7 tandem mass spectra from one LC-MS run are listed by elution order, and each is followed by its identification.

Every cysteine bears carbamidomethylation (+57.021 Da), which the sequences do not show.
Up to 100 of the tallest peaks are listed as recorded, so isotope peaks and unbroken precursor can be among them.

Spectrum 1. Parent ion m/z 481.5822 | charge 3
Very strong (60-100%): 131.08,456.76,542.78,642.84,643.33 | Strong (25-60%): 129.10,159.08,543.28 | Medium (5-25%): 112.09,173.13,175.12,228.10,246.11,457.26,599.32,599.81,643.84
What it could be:
#1 SASLGDERPVAAGGR (very likely, 90%)
Peak annotations: y(1) 175.12, y(9)²⁺ 456.76, y(11)²⁺ 542.78, y(12)²⁺ 599.32, y(13)²⁺ 642.84, b(2) 159.08, b(3) 246.11, b(3)-H2O 228.10, a(2) 131.08, immonium R-NH3 112.09, y(9)²⁺ isotope 457.26, y(11)²⁺ isotope 543.28, y(13)²⁺ isotope 643.33, y(13)²⁺ 2nd isotope 643.84

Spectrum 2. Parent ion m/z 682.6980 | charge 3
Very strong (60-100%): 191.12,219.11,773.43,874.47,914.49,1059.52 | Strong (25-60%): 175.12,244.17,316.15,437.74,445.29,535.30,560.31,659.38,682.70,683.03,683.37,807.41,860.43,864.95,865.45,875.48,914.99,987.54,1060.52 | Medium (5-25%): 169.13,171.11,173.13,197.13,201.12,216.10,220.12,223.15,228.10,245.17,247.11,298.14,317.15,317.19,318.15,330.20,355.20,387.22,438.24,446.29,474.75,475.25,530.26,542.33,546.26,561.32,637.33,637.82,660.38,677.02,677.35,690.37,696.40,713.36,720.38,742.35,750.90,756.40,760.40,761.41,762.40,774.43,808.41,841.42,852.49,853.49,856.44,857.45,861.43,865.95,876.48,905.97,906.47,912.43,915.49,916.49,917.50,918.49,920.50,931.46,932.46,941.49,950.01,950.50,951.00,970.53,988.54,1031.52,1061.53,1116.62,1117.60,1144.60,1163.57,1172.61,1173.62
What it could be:
#1 FAVGDRVDAQITNVDKAAR (near certain, 99%)
Peak annotations: y(1) 175.12, y(3) 317.19, y(4) 445.29, y(4)²⁺ 223.15, y(5) 560.31, y(6) 659.38, y(6)²⁺ 330.20, y(7) 773.43, y(7)²⁺ 387.22, y(8) 874.47, y(8)²⁺ 437.74, y(16)²⁺ 864.95, y(17)²⁺ 914.49, y(18)²⁺ 950.01, b(2) 219.11, b(8) 860.43, b(9) 931.46, b(10) 1059.52, b(10)²⁺ 530.26, b(11) 1172.61, b(12)²⁺ 637.33, y(7)-NH3 756.40, y(8)-NH3 857.45, y(9)-NH3 970.53, y(17)-NH3²⁺ 905.97, y(18)-NH3²⁺ 941.49, b(16)-H2O²⁺ 856.44, a(2) 191.12, a(11) 1144.60, parent-NH3³⁺ 677.02, parent³⁺ 682.70, AV internal 171.11, TN internal 216.10, b(2) isotope 220.12, y(8)²⁺ isotope 438.24, y(4) isotope 446.29, y(5) isotope 561.32, y(6) isotope 660.38, parent-NH3³⁺ isotope 677.35, parent³⁺ isotope 683.03, parent³⁺ 2nd isotope 683.37, y(7) isotope 774.43, b(8) isotope 861.43, y(16)²⁺ isotope 865.45, y(16)²⁺ 2nd isotope 865.95, y(8) isotope 875.48, y(8) 2nd isotope 876.48, y(17)²⁺ isotope 914.99, y(17)²⁺ 2nd isotope 915.49, b(10) isotope 1060.52, b(10) 2nd isotope 1061.53, b(11) isotope 1173.62
Likely also present: LSDMGVAM(+15.99)GLQPK (2+), giving b(2) 201.12, y(2) 244.17, b(3) 316.15, y(5) 542.33, y(7) 760.40, y(9) 916.49

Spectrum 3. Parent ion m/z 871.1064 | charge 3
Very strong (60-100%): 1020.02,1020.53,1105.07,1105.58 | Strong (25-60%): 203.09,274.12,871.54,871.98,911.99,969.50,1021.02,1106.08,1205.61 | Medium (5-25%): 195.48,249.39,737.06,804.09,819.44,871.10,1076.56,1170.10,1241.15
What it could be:
#1 MAAEGLTDNAAWKAERPGQQTIPR (very likely, 90%)
Peak annotations: y(14)²⁺ 819.44, y(16)²⁺ 911.99, y(17)²⁺ 969.50, y(18)²⁺ 1020.02, y(19)²⁺ 1076.56, y(20)²⁺ 1105.07, b(2) 203.09, b(3) 274.12, parent³⁺ 871.10, y(18)²⁺ isotope 1020.53, y(20)²⁺ isotope 1105.58, y(20)²⁺ 2nd isotope 1106.08

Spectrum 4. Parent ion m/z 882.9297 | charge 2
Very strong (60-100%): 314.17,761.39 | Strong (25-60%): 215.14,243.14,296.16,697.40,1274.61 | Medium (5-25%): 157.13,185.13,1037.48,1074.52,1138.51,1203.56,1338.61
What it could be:
#1 EIAIAETEM(+15.99)PGLM(+15.99)ATR (very likely, 90%)
Peak annotations: y(7) 761.39, y(9) 1037.48, y(10) 1138.51, y(12) 1338.61, b(2) 243.14, b(3) 314.17, y(7)-CH4SO 697.40, y(12)-CH4SO 1274.61, b(3)-H2O 296.16, a(2) 215.14, IA-CO internal 157.13, IA internal 185.13

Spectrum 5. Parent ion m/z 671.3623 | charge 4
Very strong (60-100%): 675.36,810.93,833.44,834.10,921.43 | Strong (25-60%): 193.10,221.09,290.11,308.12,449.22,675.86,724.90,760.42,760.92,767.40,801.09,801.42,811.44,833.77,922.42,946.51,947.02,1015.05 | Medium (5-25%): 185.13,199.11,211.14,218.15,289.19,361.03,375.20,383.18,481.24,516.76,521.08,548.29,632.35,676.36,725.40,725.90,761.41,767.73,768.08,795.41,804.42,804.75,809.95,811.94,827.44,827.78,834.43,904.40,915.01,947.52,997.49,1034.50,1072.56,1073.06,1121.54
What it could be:
#1 AIPTGVDHGTITAVSGGRPYEITTLR (very likely, 90%)
Peak annotations: y(12)²⁺ 675.36, y(13)²⁺ 724.90, y(14)²⁺ 760.42, y(15)²⁺ 810.93, y(18)²⁺ 946.51, y(19)²⁺ 1015.05, y(20)²⁺ 1072.56, y(22)³⁺ 767.40, y(23)³⁺ 801.09, y(24)³⁺ 833.44, b(2) 185.13, PT internal 199.11, IP internal 211.14, y(12)²⁺ isotope 675.86, y(12)²⁺ 2nd isotope 676.36, y(13)²⁺ isotope 725.40, y(13)²⁺ 2nd isotope 725.90, y(14)²⁺ isotope 760.92, y(14)²⁺ 2nd isotope 761.41, y(22)³⁺ isotope 767.73, y(23)³⁺ isotope 801.42, y(15)²⁺ isotope 811.44, y(15)²⁺ 2nd isotope 811.94, y(24)³⁺ isotope 833.77, y(24)³⁺ 2nd isotope 834.10, y(24)³⁺ 3rd isotope 834.43, y(18)²⁺ isotope 947.02, y(18)²⁺ 2nd isotope 947.52, y(20)²⁺ isotope 1073.06

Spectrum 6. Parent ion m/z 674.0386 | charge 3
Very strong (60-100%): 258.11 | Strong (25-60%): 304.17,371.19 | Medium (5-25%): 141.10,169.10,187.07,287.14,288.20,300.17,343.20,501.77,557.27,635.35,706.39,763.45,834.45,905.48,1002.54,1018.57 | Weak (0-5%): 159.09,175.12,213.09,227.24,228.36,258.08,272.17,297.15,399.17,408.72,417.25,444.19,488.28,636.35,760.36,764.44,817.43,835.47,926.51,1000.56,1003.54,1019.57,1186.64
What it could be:
#1 APLLRPDAPSPAQAFAEIR (near certain, 99%)
Peak annotations: y(1) 175.12, y(2) 288.20, y(3) 417.25, y(4) 488.28, y(5) 635.35, y(6) 706.39, y(7) 834.45, y(8) 905.48, y(9) 1002.54, y(9)²⁺ 501.77, y(17)²⁺ 926.51, b(2) 169.10, b(7) 763.45, b(10) 1018.57, b(12) 1186.64, y(7)-NH3 817.43, y(7)-H2O²⁺ 408.72, b(10)-H2O 1000.56, a(2) 141.10, PAQ internal 297.15, y(5) isotope 636.35, y(9) isotope 1003.54, b(10) isotope 1019.57

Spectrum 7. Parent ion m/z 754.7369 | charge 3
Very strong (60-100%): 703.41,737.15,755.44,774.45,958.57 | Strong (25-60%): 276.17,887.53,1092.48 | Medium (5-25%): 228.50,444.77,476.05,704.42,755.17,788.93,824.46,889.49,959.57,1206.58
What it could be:
#1 EDIKEAYAGDIVALAGLKETR (very likely, 90%)
Peak annotations: y(2) 276.17, y(6) 703.41, y(7) 774.45, y(8) 887.53, y(9) 958.57, y(15)²⁺ 788.93, y(16)²⁺ 824.46, b(10) 1092.48, y(6) isotope 704.42, y(9) isotope 959.57

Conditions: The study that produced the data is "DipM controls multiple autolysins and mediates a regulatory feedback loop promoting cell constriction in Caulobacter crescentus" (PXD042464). Organism: Caulobacter vibrioides. The study maps protein interaction partners of the cell-division regulator DipM and its autolysin targets in Caulobacter crescentus by crosslinking co-immunoprecipitation and mass spectrometry. These runs belong to the SdpA-FLAG bait experiment, in which the FLAG-tagged lytic transglycosylase SdpA is compared with an untagged SdpA control strain. The sample: strain: NA1000 derivative; material: cells; extract: anti-FLAG co-immunoprecipitation after formaldehyde crosslinking. The proteins underwent trypsin digestion. The spectra come from Q Exactive Plus, and fragmentation was by HCD.